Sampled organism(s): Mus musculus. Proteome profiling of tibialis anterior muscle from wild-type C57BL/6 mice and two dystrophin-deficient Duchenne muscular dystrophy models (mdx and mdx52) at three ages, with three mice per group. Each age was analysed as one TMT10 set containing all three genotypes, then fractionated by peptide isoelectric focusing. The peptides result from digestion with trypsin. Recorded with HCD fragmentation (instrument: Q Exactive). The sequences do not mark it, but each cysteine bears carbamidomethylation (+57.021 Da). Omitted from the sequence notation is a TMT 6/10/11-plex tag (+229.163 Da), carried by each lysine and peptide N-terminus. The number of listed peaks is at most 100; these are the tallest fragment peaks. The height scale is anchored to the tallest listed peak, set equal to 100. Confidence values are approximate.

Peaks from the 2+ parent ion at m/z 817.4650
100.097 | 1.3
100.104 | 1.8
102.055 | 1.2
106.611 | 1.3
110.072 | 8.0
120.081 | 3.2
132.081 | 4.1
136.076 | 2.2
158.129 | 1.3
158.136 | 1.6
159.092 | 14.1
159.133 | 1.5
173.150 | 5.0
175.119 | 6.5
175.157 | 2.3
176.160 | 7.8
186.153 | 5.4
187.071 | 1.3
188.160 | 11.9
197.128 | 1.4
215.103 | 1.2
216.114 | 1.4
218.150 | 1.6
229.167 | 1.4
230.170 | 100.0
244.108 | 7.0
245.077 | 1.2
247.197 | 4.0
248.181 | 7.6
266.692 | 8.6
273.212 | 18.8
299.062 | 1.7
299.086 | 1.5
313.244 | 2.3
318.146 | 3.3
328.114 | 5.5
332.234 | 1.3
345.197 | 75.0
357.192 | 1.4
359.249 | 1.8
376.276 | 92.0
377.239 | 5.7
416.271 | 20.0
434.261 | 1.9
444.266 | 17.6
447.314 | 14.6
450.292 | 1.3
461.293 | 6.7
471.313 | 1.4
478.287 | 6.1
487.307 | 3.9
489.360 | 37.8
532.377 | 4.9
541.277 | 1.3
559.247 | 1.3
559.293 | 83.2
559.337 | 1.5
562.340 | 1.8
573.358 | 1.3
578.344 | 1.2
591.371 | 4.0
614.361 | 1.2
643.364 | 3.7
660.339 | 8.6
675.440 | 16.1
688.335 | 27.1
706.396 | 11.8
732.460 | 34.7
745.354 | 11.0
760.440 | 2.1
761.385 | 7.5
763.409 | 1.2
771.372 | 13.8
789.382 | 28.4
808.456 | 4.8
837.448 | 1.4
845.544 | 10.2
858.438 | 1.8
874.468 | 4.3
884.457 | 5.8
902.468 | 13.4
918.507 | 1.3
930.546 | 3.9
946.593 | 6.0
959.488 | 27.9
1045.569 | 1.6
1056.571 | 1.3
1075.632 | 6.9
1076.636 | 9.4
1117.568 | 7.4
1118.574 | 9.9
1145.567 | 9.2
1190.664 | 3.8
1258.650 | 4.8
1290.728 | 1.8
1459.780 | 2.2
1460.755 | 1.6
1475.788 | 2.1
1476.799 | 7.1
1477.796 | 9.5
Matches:
  DVDETIGWIK [0.99]
Theoretical neutral mass: 1632.9129 Da; Share of listed intensity explained: 73%; Bonds covered: 9 of 9; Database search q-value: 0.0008; Protein: Spectrin alpha chain, non-erythrocytic 1 (Sptan1, P16546); Location: 263-272; Protein's organism: Mus musculus; Measured neutral mass: 1632.915 Da; Order not shown by the fragments: none
Peak assignments:
m/z 230.170: tag ion
m/z 376.276: y1
m/z 559.293: b3
m/z 345.197: b1
m/z 489.360: y2
m/z 732.460: y4
m/z 789.382: b5
m/z 959.488: b7
m/z 688.335: b4
m/z 416.271: a2
m/z 444.266: b2
m/z 675.440: y3
m/z 159.092: W immonium
m/z 771.372: b5-H2O
m/z 902.468: b6
m/z 845.544: y5
m/z 1118.574: a8 M+1
m/z 1145.567: b8
m/z 660.339: a4
m/z 761.385: a5
m/z 1117.568: a8
m/z 244.108: internal-GW
m/z 1075.632: y7
m/z 946.593: y6
m/z 884.457: b6-H2O
m/z 1258.650: b9
m/z 808.456: precursor-H2O^2
m/z 874.468: a6
m/z 1190.664: y8
m/z 359.249: y1-NH3
m/z 216.114: internal-GW-CO
m/z 357.192: internal-IGW
m/z 541.277: b3-H2O
m/z 245.077: internal-DE
m/z 102.055: E immonium
m/z 215.103: internal-VD